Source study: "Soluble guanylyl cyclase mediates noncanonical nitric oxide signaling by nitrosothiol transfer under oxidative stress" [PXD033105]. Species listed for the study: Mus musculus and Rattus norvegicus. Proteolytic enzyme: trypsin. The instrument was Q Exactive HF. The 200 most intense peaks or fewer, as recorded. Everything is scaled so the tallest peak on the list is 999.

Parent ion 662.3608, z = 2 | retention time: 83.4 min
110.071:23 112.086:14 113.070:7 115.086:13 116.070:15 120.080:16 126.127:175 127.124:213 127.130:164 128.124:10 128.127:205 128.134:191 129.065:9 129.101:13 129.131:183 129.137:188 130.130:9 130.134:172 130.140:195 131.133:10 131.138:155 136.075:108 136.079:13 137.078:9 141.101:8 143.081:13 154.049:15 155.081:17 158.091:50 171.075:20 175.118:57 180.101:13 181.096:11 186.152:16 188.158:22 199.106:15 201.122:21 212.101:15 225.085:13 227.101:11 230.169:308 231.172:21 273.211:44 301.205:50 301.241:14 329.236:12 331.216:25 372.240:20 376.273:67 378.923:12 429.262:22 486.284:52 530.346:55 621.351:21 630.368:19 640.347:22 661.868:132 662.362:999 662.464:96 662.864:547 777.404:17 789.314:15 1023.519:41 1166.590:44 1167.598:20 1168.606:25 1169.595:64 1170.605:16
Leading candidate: (tmt)-AAGGYQTITGR
Reliability: 99%
Could also be: none close
PTMs: a TMT 6/10/11-plex tag on the N-terminus; Molecular formula: C54[13C]4H95N16[15N]O18; Calculated monoisotopic mass: 1322.7146 Da; Precursor error: -5.7 ppm; Share of listed intensity explained: 81%; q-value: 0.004; Neutral mass: 1322.707 Da; Stretches of unproven order: Y5-Q6, T7-G10
Assigned peaks: 112.086: Imm-R-NH3 | 126.127: reporter | 127.124: reporter | 127.130: reporter | 128.124: reporter | 128.127: reporter | 128.134: reporter | 129.131: reporter | 129.137: reporter | 130.130: reporter | 130.134: reporter | 130.140: reporter | 131.133: reporter | 131.138: reporter | 136.075: Imm-Y | 137.078: Imm-Y isotope | 158.091: y1-NH3 | 175.118: y1 | 230.169: tag ion | 231.172: tag ion isotope | 273.211: a1 | 301.205: b1 | 372.240: b2 | 429.262: b3 | 486.284: b4 | 662.362: precursor²⁺ | 662.864: precursor²⁺ isotope | 777.404: b6 | 1023.519: y10